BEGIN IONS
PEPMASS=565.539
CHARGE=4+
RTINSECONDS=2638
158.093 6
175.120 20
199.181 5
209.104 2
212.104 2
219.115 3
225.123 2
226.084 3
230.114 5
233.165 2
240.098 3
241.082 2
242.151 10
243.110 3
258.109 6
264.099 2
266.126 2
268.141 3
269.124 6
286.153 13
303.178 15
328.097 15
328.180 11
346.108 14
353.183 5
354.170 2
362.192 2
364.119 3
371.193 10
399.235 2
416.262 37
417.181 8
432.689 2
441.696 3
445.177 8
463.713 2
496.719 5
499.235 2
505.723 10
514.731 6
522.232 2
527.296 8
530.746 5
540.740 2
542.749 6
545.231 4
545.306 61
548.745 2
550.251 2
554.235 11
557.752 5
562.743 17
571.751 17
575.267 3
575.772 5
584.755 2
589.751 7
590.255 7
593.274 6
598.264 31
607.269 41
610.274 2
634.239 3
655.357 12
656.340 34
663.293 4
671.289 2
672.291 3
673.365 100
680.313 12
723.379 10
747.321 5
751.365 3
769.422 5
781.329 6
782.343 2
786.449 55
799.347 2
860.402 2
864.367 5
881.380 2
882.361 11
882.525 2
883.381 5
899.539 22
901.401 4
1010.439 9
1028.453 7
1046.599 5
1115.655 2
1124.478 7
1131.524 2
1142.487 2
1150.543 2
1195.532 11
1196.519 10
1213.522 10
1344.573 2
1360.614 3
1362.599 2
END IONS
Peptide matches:
* ESM[Oxidation]VAHQTQNAFLLQEIQR (high, 99%)
Molecular formula: C96H155N29O32S | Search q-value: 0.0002 | Organism: Dictyostelium discoideum | Observed mass: 2258.127 Da | Stretches of unproven order: E1-M3, V4-H6, T8-Q9
Assignments: [(158.093, "y1-NH3"), (175.120, "y1"), (209.104, "AH internal"), (212.104, "QT-H2O internal"), (219.115, "AF internal"), (230.114, "QT internal"), (240.098, "QE-H2O internal"), (242.151, "LQ internal"), (243.110, "QN internal"), (258.109, "QE internal"), (266.126, "HQ internal"), (286.153, "y2-NH3"), (303.178, "y2"), (328.180, "y5-H2O++"), (346.108, "b3-H2O"), (353.183, "LQE-H2O internal"), (364.119, "b3"), (371.193, "LQE internal"), (399.235, "y3-NH3"), (416.262, "y3"), (441.696, "b8-H2O++"), (445.177, "b4-H2O"), (505.723, "b9-H2O++"), (514.731, "b9++"), (527.296, "y4-H2O"), (545.306, "y4"), (562.743, "b10-H2O++"), (571.751, "b10++"), (598.264, "b11-H2O++"), (607.269, "b11++"), (655.357, "y5-H2O"), (656.340, "y5-NH3"), (671.289, "b6"), (672.291, "b12-NH3++"), (673.365, "y5"), (769.422, "y6-NH3"), (781.329, "b7-H2O"), (786.449, "y6"), (799.347, "b7"), (899.539, "y7"), (1010.439, "b9-H2O"), (1028.453, "b9"), (1046.599, "y8"), (1124.478, "b10-H2O"), (1142.487, "b10"), (1195.532, "b11-H2O"), (1196.519, "b11-NH3"), (1213.522, "b11"), (1360.614, "b12")]

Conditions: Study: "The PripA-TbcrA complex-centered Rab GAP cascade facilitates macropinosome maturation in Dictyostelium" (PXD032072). The sample was sourced from Dictyostelium discoideum. Protein cleavage by trypsin. Acquisition: HCD on Q Exactive.